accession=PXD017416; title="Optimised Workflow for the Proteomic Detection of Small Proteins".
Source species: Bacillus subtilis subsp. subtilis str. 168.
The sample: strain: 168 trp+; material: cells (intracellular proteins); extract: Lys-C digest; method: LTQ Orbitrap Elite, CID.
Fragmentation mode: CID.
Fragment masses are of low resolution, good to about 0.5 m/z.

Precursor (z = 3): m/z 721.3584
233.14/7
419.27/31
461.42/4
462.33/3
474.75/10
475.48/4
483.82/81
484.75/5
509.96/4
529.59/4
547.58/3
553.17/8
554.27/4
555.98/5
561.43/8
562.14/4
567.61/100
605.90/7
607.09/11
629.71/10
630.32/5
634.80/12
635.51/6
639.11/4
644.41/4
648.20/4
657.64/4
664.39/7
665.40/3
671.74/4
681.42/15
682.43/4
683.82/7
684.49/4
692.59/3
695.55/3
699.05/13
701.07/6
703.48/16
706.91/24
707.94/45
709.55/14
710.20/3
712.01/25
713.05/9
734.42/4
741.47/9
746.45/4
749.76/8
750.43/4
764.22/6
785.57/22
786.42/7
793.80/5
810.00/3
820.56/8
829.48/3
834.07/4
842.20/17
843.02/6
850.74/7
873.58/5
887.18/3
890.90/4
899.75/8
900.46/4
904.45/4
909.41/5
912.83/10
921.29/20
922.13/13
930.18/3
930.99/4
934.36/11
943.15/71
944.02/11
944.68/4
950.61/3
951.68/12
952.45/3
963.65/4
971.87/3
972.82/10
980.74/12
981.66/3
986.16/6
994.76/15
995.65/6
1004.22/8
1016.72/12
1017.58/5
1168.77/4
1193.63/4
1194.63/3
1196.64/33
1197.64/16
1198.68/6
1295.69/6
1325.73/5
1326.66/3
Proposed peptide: LFSDIATRYEERQGGYTR (prob. 0.99)
Modified residues: none | Molecular formula: C94H144N28O31 | Mass error: -0.9 ppm | Share of listed intensity explained: 41% | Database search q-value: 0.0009 | Source protein: Large ribosomal subunit protein bL17 (rplQ, P20277) | Protein's organism: Bacillus subtilis | Observed mass: 2161.053 Da | Order not shown by the fragments: L1-F2, S3-D4, I5-T7, Y9-E10, G15-T17
Fragment assignments:
233.14  a_2
419.27  y_7^2
483.82  y_8^2
553.17  y_5
567.61  y_14^3
629.71  y_10^2 or b_16^3
634.80  y_16^3
681.42  y_6
682.43  y_6 M+1
699.05  y_11-H2O^2
707.94  y_11^2
741.47  b_12^2
834.07  b_14^2
904.45  b_8
951.68  y_16^2
994.76  b_17^2
1196.64  b_10
1197.64  b_10 M+1
1325.73  b_11
1326.66  b_11 M+1